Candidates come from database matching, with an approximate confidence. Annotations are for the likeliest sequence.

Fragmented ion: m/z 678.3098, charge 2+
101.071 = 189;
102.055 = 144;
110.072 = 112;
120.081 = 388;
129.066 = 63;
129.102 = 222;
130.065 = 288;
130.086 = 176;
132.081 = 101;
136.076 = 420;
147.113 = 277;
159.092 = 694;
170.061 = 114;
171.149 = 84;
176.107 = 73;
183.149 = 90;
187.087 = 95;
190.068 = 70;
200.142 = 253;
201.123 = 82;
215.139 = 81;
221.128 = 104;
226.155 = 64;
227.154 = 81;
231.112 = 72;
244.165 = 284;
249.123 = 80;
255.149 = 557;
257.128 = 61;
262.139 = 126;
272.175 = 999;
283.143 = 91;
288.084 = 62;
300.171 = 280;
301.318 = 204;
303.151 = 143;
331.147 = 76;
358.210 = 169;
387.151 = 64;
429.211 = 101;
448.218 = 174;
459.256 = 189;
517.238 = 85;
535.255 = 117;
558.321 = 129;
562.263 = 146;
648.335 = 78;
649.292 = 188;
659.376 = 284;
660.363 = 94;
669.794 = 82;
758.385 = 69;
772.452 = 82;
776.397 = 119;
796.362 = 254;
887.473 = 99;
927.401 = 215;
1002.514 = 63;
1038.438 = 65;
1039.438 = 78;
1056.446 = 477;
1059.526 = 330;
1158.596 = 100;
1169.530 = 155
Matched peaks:
* 147.11 = y1
* 262.14 = y2
* 448.22 = y3
* 562.26 = y4
* 649.29 = y5
* 796.36 = y6
* 927.40 = y7
* 1056.45 = y8
* 1169.53 = y9
* 300.17 = b2
* 429.21 = b3
* 129.10 = y1-H2O
* 130.09 = y1-NH3
* 1038.44 = y8-H2O
* 272.18 = a2
* 669.79 = precursor-NH3^2+
* 102.06 = imm(E)
* 120.08 = imm(F)
* 159.09 = imm(W)
* 1039.44 = y8-H2O M+1
Sequence: WLEMFSNWDK
Confidence: confident
Chemical formula: C64H86N14O17S; Precursor error: +2.5 ppm; Matched intensity: 46%; Bond coverage: 9 of 9; Protein match: TBC1 domain family member 10B (Tbc1d10b, Q8BHL3); Observed mass: 1354.605 Da

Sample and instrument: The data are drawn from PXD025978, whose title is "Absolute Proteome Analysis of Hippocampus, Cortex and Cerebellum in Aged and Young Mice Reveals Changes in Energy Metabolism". The sample under study is from Mus musculus. Experimental condition: strain: C57BL/10J; extract: SDS lysate, MED FASP LysC and trypsin digest. Digested with trypsin. Mass spectrometer: Q Exactive HF. Fragmentation method: HCD.